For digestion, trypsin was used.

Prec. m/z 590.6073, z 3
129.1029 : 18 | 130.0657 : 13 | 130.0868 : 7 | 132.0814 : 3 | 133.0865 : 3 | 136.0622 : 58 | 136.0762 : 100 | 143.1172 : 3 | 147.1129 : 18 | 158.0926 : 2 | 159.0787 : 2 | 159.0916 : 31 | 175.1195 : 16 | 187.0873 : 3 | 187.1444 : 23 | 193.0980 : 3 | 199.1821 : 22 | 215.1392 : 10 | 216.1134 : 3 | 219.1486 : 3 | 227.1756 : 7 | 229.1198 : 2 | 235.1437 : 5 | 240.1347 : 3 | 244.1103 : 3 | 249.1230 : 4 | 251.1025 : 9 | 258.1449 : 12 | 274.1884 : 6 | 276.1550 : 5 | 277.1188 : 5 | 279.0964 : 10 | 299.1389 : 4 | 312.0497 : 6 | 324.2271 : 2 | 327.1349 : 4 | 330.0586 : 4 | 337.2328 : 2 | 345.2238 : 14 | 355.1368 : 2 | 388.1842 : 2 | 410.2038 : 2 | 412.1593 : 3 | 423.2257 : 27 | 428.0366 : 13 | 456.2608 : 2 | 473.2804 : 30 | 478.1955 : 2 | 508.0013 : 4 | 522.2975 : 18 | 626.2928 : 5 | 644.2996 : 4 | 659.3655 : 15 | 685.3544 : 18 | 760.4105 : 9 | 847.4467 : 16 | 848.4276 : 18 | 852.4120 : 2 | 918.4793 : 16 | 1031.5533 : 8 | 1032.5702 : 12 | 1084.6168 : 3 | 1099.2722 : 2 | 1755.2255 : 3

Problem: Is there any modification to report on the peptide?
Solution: No modifications to list.

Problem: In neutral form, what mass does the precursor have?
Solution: Computed: 1768.800 Da. Method: (m/z − 1.00728) × 3.

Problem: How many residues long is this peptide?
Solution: It has 14 residues.

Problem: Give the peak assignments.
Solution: 147.1129 (y1 +K) | 276.1550 (y2 +E) | 423.2257 (y3 +F) | 522.2975 (y4 +V) | 685.3544 (y5 +Y) | 848.4276 (y6 +Y) | 215.1392 (b2 +TL) | 644.2996 (b6) | 129.1029 (y1-18) | 130.0868 (y1-17) | 258.1449 (y2-18) | 130.0657 (y2-17^2) | 626.2928 (b6-18) | 187.1444 (a2) | 216.1134 (internal GW-28) | 244.1103 (internal GW) | 249.1230 (internal FE-28) | 251.1025 (internal YD-28) | 277.1188 (internal FE) | 279.0964 (internal YD) | 299.1389 (internal YY-28) | 327.1349 (internal YY) | 136.0762 (imm Y) | 159.0916 (imm W)

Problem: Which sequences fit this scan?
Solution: TLEGWGYDYYVFEK (99%)